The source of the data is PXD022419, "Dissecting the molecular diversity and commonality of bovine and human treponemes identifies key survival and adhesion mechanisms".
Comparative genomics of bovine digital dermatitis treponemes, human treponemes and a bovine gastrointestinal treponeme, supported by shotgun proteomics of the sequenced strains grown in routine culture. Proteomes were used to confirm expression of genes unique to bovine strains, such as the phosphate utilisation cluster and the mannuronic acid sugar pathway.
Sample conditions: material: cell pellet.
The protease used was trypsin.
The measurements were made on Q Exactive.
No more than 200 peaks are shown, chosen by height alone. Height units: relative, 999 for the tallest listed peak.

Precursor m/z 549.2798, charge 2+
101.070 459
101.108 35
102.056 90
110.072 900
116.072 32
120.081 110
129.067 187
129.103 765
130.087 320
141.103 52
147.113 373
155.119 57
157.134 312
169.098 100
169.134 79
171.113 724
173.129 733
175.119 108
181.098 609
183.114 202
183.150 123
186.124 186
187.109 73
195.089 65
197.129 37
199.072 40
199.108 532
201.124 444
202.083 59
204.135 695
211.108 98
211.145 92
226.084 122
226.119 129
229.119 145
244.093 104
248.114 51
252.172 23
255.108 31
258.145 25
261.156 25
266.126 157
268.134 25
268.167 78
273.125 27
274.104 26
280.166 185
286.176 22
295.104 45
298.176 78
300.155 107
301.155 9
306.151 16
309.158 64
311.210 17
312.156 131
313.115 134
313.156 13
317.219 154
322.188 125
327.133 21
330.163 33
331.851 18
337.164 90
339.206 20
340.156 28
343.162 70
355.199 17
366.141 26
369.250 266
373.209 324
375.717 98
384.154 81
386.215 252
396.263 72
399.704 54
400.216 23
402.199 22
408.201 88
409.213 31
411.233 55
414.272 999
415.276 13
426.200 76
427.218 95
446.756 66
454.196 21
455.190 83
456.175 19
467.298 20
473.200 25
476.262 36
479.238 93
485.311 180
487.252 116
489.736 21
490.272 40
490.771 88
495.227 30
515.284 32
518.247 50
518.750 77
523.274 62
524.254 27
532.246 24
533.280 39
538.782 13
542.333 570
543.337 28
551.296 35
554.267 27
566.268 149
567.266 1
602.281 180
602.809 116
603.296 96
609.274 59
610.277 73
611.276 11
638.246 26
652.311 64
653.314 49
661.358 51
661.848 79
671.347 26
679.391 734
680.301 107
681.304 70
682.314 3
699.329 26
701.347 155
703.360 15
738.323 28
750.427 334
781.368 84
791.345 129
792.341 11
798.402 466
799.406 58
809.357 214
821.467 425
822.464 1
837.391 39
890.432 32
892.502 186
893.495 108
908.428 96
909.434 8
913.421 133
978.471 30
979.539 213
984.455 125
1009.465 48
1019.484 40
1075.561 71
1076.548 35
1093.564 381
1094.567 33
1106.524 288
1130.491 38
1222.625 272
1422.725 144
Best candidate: IADPVDNPEK (prob. 90%)
Mods: none
Molecular formula: C47H76N12O18
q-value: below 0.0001
Source protein: Uncharacterized protein (FUT82_07795, A0A0B7GPS7)
Observed mass: 1096.545 Da
Order taken from the database: I1-A2, P8-E9
Assignments:
imm. K 101.108
imm. E 102.056
y1-H2O 129.103
y1-NH3 130.087
y1 147.113
a2 157.134
y2-H2O 258.145
b3 300.155
y3-H2O 355.199
y3 373.209
y7^2 399.704
y4 487.252
y5 602.281
y6 701.347
y7-NH3 781.368
y7 798.402
y7 isotope 799.406
y8 913.421
Probably co-isolated: GAPTVENSAAAHGAPLGK [z=3] - b2 129.067, y2 204.135, b3 226.119, y3 317.219, y4 414.272, y5 485.311, y6 542.333, y7 679.391, y8 750.427, y9 821.467, y10 892.502, y11 979.539, b12 1106.524, y13 1222.625